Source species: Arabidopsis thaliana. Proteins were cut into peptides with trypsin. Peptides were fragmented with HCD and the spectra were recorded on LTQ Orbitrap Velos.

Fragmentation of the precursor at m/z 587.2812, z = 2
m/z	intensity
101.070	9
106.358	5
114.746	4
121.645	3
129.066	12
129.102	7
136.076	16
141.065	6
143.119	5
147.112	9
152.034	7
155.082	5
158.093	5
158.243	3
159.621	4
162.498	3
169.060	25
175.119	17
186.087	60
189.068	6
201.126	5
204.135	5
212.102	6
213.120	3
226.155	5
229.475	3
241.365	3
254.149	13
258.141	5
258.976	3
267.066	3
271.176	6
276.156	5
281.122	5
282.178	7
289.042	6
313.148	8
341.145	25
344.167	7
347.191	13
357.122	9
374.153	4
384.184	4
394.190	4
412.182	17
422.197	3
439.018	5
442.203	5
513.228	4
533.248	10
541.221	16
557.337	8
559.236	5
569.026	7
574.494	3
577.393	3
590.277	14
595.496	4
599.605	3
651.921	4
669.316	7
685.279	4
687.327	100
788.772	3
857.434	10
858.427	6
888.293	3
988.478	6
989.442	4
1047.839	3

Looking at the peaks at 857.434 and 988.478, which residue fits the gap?
The gap equals 131.044 and corresponds to methionine (M), which has a residue mass of 131.040.

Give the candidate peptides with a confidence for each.
GQMGLPGGEAEK
P(correct): 99%

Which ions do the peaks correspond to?
101.07	imm Q
129.10	y1-H2O
147.11	y1
155.08	internal PG
158.09	a2
169.06	b2-NH3
186.09	b2
189.07	internal MG
212.10	internal PGG
258.14	y2-H2O
276.16	y2
341.15	internal PGGE
344.17	y7^2
347.19	y3
357.12	b4-NH3
374.15	b4
412.18	internal PGGEA
533.25	y5
541.22	internal PGGEAE
590.28	y6
669.32	y7-H2O
687.33	y7
857.43	y9
988.48	y10

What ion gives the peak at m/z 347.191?
The annotation at m/z 347.191 is y3, which stands for the last 3 residues (AEK), charge 1+.

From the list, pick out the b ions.
b2 and b4.

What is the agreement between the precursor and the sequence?
From the calculated m/z, 587.2821, an error of -1.5 ppm follows.

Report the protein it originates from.
Sucrase/ferredoxin-like family protein (MNF13.5, A0A1P8BAT6), residues 270 to 281; number of other genes with the same peptide: 5.